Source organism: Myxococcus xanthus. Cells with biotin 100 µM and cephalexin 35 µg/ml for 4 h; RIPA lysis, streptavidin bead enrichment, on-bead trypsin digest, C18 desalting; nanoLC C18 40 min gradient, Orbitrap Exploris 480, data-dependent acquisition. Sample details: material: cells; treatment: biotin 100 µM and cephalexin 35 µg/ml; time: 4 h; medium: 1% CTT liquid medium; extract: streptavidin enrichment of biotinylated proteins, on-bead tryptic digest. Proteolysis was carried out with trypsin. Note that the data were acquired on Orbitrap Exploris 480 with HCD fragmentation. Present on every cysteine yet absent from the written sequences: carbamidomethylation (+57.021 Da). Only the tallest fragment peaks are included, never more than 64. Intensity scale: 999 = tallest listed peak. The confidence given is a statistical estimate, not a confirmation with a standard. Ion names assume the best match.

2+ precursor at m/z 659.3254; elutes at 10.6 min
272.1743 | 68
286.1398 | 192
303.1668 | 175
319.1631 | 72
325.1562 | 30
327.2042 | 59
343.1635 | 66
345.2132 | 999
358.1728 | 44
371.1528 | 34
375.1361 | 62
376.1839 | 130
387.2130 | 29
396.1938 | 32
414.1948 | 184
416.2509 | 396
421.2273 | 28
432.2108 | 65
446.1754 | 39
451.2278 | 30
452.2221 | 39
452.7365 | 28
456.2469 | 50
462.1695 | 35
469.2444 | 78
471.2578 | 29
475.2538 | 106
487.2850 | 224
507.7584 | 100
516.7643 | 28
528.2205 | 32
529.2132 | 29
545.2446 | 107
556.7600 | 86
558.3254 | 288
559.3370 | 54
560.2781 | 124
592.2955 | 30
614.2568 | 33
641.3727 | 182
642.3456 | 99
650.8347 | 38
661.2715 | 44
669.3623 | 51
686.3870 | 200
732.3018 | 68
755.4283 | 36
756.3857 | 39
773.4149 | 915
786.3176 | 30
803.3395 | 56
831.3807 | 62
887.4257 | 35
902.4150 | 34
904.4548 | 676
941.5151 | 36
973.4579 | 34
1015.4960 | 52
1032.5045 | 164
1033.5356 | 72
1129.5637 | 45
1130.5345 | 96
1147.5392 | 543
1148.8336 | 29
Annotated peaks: 345.2132 = y3, 416.2509 = y4, 487.2850 = y5, 558.3254 = y6, 686.3870 = y7, 773.4149 = y8, 387.2130 = y8²⁺, 904.4548 = y9, 452.7365 = y9²⁺, 1032.5045 = y10, 516.7643 = y10²⁺, 1147.5392 = y11, 286.1398 = b3, 414.1948 = b4, 545.2446 = b5, 831.3807 = b8, 902.4150 = b9, 973.4579 = b10, 327.2042 = y3-H2O, 669.3623 = y7-NH3, 756.3857 = y8-NH3, 887.4257 = y9-NH3, 1015.4960 = y10-NH3, 507.7584 = y10-H2O²⁺, 1130.5345 = y11-NH3, 396.1938 = b4-H2O, 528.2205 = b5-NH3, 614.2568 = b6-H2O, 343.1635 = int(VDQ), 358.1728 = int(SQAA), 375.1361 = int(DQM), 462.1695 = int(DQMS)
Potential peptides: {"AVDQMSQAAAPTK": "99%"}
Modified residues: none | Formula: C54H92N16O20S | Explained intensity: 74% | Cleavages seen: 9 of 12 | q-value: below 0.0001 | Taxon: Myxococcus xanthus | Stretches of unproven order: A1-V2, P11-K13